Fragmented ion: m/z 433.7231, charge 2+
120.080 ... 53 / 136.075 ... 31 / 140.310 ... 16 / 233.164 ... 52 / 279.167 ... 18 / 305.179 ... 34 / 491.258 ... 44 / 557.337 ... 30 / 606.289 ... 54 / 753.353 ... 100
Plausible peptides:
1. IFDWGTK - 99%
Mods: none; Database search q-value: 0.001; Organism: Caenorhabditis elegans; Order not shown by the fragments: G5-K7
Explained peaks:
120.080 ... 53 (Imm-F) / 136.075 ... 31 (n/a) / 140.310 ... 16 (n/a) / 233.164 ... 52 (a2) / 279.167 ... 18 (n/a) / 305.179 ... 34 (y3) / 491.258 ... 44 (y4) / 557.337 ... 30 (n/a) / 606.289 ... 54 (y5) / 753.353 ... 100 (y6)

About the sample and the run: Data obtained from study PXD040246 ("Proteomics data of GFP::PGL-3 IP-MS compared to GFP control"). The specimen is from Caenorhabditis elegans. Sample details: material: embryos; treatment: heat stress (26 °C); extract: GFP-Trap immunoprecipitation. The proteins were cleaved with trypsin. The instrument in this experiment was Orbitrap Exploris 480; ions were fragmented by HCD.